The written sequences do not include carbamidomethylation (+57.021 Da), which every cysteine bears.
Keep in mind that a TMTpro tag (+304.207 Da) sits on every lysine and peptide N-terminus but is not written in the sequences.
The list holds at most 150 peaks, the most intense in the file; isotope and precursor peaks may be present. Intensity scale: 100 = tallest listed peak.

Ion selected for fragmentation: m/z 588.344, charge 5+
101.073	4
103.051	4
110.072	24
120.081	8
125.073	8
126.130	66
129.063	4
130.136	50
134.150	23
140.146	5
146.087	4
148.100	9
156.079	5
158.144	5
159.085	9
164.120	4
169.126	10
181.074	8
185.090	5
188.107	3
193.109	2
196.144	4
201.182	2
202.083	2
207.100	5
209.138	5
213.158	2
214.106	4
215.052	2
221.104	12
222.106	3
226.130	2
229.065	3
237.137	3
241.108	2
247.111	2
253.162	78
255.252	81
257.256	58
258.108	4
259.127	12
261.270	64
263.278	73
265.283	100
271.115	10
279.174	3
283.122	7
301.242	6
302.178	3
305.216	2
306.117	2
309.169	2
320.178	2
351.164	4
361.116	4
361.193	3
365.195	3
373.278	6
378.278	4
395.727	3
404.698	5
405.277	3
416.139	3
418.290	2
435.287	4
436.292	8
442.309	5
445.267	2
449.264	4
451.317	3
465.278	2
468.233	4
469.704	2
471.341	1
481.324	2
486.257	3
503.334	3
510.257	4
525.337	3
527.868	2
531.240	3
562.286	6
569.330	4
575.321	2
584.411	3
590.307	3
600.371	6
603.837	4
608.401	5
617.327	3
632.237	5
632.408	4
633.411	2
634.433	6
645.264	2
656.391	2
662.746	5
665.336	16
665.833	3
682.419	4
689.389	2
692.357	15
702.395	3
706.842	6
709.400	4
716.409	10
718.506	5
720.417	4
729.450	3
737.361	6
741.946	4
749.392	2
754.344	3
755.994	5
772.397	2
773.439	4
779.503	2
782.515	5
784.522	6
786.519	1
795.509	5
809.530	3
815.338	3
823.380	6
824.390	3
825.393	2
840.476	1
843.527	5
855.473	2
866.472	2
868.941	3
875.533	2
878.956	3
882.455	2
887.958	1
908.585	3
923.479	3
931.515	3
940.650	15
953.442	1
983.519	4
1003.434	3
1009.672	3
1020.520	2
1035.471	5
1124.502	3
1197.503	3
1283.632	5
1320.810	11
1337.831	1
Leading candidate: GTNDMQLQHVIETLIGKK 90%
Modified residues: only the fixed ones | Formula: C111[13C]21H224N28[15N]6O37S | Share of listed intensity explained: 20% | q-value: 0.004 | Source protein: T-complex protein 1 subunit epsilon (Cct5, G3H7K5) | Organism: Cricetulus griseus | Measured neutral mass: 2936.684 Da
Explained peaks: tag reporter (126.130) | tag reporter (130.136) | Imm-H (110.072) | tag reporter (134.150) | b9²⁺ (665.336) | b4 (692.357) | y3 (940.650) | y6²⁺ (634.433) | b5 (823.380) | y2²⁺ (442.309) | a2 (435.287) | b5 13C (824.390) | y1 (451.317) | b9²⁺ 13C (665.833) | tag ion (305.216) | b5 13C2 (825.393) | b2-H2O (445.267)

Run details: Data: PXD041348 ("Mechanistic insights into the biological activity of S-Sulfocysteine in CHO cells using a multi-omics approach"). Sample species: Cricetulus griseus. Conditions of this sample: run type: fraction series; strain: CHO-K1 GS; material: cells; extract: tryptic peptides, high pH reversed-phase fraction; fraction: fraction 4. The peptides come from proteins digested with trypsin. Spectra from timsTOF Pro.